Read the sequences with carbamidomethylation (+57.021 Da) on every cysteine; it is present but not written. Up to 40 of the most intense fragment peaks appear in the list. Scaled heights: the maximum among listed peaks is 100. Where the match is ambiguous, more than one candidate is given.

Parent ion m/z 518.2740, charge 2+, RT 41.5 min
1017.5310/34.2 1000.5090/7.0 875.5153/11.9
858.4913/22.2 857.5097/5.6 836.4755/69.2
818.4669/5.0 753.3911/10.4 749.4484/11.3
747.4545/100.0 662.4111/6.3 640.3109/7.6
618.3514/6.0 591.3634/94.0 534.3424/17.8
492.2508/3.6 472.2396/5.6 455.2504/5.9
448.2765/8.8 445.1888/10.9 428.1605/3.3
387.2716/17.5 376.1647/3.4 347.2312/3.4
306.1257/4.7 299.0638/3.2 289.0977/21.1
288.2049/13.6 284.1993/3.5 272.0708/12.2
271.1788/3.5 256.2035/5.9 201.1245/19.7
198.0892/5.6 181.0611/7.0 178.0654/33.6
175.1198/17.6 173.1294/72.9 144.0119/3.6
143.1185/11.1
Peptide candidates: {"CQK(fo)GFVLR": "90%"}
Modified residues: formylation on K3; Monoisotopic mass: 1034.5331 Da; Explained intensity: 49%; Bond coverage: 7 of 7; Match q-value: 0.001; Protein match: C4b-binding protein alpha chain (C4BPA, P04003); Organism: Homo sapiens; Order taken from the database: none
Explained peaks: 175.12 y1, 271.18 y2-NH3, 272.07 b2-NH3, 288.20 y2, 289.10 b2, 387.27 y3, 428.16 b3-NH3, 445.19 b3, 534.34 y4, 591.36 y5, 747.45 y6, 858.49 y7-NH3, 875.52 y7

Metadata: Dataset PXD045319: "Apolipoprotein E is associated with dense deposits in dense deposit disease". Species sampled: Homo sapiens. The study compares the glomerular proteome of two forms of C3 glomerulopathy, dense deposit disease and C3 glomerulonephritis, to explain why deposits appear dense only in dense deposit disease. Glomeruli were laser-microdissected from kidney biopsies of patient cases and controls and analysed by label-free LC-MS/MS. The sample: material: laser-microdissected glomeruli (FFPE kidney biopsy); clinical group: dense deposit disease. Digestion protease: trypsin.